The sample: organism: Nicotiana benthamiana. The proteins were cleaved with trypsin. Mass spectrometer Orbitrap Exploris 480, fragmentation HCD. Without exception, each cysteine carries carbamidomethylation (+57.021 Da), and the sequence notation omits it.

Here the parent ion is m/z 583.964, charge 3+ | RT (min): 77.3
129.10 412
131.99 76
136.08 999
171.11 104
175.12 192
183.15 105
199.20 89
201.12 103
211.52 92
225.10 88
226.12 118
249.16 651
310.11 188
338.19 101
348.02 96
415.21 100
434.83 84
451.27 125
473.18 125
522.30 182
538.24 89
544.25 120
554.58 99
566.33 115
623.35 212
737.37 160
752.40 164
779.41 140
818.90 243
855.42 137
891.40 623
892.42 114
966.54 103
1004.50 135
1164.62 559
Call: LYGDHPTLTETALYR, 0.99
Modifications: none
Share of listed intensity explained: 57%
Bond coverage: 10 of 14
Observed mass: 1748.870 Da
Order taken from the database: G3-H5, P6-T7, L8-T9
Marked peaks: 136.08 (Imm-Y); 249.16 (a2); 1164.62 (y10); 818.90 (y14^2+); 623.35 (y5); 175.12 (y1); 310.11 (int GDH); 522.30 (y4); 752.40 (y6); 737.37 (y13^2+); 473.18 (int YGDH); 451.27 (y3); 966.54 (y8); 338.19 (y2)